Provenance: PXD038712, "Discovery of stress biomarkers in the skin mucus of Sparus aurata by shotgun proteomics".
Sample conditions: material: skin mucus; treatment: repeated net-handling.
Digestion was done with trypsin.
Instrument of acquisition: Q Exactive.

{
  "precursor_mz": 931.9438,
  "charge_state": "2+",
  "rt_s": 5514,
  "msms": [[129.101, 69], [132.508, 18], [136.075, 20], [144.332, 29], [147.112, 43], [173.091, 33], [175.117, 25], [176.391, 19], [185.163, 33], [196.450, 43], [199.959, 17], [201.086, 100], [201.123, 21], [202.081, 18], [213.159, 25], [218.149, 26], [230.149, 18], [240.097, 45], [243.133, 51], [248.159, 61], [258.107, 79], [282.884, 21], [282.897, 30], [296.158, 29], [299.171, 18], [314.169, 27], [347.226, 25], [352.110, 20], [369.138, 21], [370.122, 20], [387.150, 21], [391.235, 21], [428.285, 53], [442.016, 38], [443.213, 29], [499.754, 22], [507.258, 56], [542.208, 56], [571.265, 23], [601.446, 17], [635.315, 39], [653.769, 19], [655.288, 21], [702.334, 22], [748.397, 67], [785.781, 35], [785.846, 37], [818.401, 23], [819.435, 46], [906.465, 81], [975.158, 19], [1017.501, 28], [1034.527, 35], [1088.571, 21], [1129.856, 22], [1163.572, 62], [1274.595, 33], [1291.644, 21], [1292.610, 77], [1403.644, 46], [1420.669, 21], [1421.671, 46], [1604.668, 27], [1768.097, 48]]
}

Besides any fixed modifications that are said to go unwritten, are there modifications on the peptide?
Yes, namely carbamidomethylation on C13.

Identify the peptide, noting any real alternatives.
EALEQEEQSALQC[Carbamidomethyl]VTK
Estimated confidence: very strong, 99%

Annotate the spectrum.
y1-H2O 129.101; y1 147.112; a2 173.091; b2 201.086; internal-VT 201.123; y2-H2O 230.149; internal-EQ-H2O 240.097; internal-LE 243.133; y2 248.159; internal-EQ 258.107; b3-H2O 296.158; b3 314.169; y3 347.226; internal-EQE-H2O 369.138; internal-EQE 387.150; b4 443.213; y4 507.258; b5 571.265; y5 635.315; y6 748.397; y7 819.435; y8 906.465; y9-NH3 1017.501; y9 1034.527; y10 1163.572; y11-H2O 1274.595; y11 1292.610; y12-NH3 1403.644; y12 1420.669

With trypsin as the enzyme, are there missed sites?
None present.

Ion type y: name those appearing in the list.
y1, y2, y3, y4, y5, y6, y7, y8, y9, y10, y11 and y12.

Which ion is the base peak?
At m/z 201.086: b2, corresponding to the first 2 residues (EA), charge 1+.

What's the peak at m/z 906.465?
The identity of the m/z 906.465 peak is y8: the last 8 residues (SALQCVTK), charge 1+.